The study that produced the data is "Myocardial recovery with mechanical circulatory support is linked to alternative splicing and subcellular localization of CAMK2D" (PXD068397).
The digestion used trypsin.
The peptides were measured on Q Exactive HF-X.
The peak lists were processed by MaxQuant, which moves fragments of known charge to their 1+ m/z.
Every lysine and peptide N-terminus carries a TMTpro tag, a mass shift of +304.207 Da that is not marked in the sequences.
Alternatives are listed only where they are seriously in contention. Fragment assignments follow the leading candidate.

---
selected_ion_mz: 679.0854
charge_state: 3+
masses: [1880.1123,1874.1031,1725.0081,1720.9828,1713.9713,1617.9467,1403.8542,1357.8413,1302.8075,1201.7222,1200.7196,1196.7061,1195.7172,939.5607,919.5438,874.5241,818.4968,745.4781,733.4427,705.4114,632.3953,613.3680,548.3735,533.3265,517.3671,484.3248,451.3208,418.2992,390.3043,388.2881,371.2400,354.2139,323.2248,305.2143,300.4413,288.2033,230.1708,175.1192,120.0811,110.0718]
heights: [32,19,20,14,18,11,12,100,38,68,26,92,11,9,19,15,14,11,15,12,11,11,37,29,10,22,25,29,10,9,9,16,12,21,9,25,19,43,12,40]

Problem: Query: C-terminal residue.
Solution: R, that is, arginine.

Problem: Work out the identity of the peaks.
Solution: 175.1192 = y1+, 288.2033 = y2+, 1302.8075 = y9+, 1403.8542 = y10+, 1617.9467 = y12+, 418.2992 = b1+, 533.3265 = b2+, 632.3953 = b3+, 733.4427 = b4+, 874.5241 = b11++, 390.3043 = a1+, 305.2143 = cleaved tag

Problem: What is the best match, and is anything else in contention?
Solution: IDVTPVGSKLEIR (confidence 0.99)

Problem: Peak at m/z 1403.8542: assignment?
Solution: m/z 1403.8542 is due to y10+, that is, the last 10 residues (TPVGSKLEIR), charge 1+.